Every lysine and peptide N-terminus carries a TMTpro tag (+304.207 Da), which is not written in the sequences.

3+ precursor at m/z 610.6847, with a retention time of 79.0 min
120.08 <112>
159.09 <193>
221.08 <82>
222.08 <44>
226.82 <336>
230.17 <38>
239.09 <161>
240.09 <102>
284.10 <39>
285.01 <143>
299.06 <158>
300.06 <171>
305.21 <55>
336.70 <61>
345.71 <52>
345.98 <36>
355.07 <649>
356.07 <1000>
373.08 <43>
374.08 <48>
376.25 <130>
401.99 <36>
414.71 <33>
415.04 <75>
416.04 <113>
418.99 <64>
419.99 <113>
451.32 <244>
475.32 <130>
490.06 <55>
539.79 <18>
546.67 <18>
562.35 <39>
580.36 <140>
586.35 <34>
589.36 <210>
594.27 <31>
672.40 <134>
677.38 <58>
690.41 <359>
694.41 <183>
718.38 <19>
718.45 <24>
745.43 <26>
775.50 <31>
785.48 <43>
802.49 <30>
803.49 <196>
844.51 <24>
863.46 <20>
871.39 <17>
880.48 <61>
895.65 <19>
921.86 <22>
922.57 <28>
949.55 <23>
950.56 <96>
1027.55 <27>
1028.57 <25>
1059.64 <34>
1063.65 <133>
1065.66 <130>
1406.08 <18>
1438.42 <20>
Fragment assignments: y1 +K at 451.32, y2 +E at 580.36, y3 +N at 694.41, y4 +W at 880.48, y5 +F at 1027.55, b1 +A at 376.25, b2 +V at 475.32, b3 +N at 589.36, b4 +T at 690.41, b5 +L at 803.49, b6 +F at 950.56, y2-H2O at 562.35, y3-NH3 at 677.38, y4-NH3 at 863.46, b4-H2O at 672.40, b5-H2O at 785.48, a6 at 922.57, imm(F) at 120.08, imm(W) at 159.09, intact tag at 305.21
ID: AVNTLFWNEK
How sure: 99%
Competing matches: none found
Modifications: only the fixed ones
Molecular formula: C73[13C]14H134N16[15N]4O22
Monoisotopic mass: 1829.0333 Da
Mass error: -0.5 ppm
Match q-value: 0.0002
Protein: Shikimate synthase (aroK, Q6MHP6)
Protein positions: 455-464
Neutral mass: 1829.032 Da
Order not shown by the fragments: none

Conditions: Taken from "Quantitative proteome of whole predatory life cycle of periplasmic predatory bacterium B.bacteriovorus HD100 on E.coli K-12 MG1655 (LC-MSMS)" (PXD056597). Species of origin: Bdellovibrio bacteriovorus HD100. Experimental condition: strain: HD100 and K-12 MG1655; material: cell pellet; genotype: wild type; medium: Ca/HEPES buffer. Digestion: trypsin. Instrument used: Orbitrap Fusion Lumos.